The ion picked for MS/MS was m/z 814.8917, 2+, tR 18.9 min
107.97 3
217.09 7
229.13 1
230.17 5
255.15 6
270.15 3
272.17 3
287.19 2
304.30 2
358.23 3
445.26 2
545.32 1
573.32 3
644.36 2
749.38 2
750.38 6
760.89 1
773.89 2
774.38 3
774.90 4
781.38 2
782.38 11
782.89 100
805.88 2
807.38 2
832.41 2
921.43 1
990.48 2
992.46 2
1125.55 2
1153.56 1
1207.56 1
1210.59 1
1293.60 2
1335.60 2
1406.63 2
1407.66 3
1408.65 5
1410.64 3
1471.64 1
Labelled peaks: 272.17 = y2 | 287.19 = b1 | 358.23 = b2 | 445.26 = b3 | 573.32 = b4 | 644.36 = b5 | 832.41 = b7 | 990.48 = b9 | 1153.56 = b10 | 1210.59 = b11 | 255.15 = y2-17 | 921.43 = y9-64 | 992.46 = y10-64 | 1207.56 = y12-64 | 1125.55 = a10 | 782.89 = prec-64^2 | 805.88 = prec-18^2 | 230.17 = intact tag
Best hit: [TMT6plex]-GASQAGMTGYGM[Oxidation]PR
Certainty: probable, 90%
Mods: a TMT 6/10/11-plex tag on the N-terminus and oxidation on M12
Calculated mass: 1627.7650 Da
Precursor mass error: +2.4 ppm
Share of listed intensity explained: 67%
Bond coverage: 10 of 13
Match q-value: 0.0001
Stretches of unproven order: G6-M7, T8-G9, P13-R14

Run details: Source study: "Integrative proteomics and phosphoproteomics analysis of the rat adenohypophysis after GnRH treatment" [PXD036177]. Derived from Rattus norvegicus. Sample conditions: material: adenohypophysis; multiplexed conditions: negative control and GnRH (gonadorelin) treated. Digestion of the proteins employed trypsin. Instrument and fragmentation method: Q Exactive HF, HCD.